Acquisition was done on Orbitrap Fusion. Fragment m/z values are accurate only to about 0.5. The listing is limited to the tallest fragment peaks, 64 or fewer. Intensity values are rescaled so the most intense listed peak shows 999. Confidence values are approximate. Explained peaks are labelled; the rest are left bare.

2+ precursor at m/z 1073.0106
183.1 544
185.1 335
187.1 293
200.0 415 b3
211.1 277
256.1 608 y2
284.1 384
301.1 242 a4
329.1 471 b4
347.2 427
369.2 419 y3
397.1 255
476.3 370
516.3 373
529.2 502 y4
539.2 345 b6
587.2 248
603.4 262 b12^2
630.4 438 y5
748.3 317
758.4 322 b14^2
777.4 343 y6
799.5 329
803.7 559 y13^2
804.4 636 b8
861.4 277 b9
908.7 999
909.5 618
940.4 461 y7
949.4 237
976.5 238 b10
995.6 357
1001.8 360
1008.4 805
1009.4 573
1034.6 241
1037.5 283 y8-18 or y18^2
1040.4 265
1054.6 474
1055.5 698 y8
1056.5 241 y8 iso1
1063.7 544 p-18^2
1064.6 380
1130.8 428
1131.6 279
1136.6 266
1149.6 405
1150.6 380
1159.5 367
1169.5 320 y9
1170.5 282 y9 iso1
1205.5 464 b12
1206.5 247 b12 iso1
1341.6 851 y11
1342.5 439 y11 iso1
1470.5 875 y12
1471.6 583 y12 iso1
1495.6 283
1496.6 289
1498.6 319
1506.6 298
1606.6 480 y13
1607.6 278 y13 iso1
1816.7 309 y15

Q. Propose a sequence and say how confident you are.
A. AAGEPIK[Label:13C(6)15N(2)]EGDNDYFTC[Carbamidomethyl]ITK[Label:13C(6)15N(2)] - secure

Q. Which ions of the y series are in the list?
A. y2, y3, y4, y5, y6, y7, y8, y9, y11, y12, y13 and y15.

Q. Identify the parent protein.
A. DnaJ homolog subfamily C member 2 (DNAJC2, Q99543), residues 125 to 143.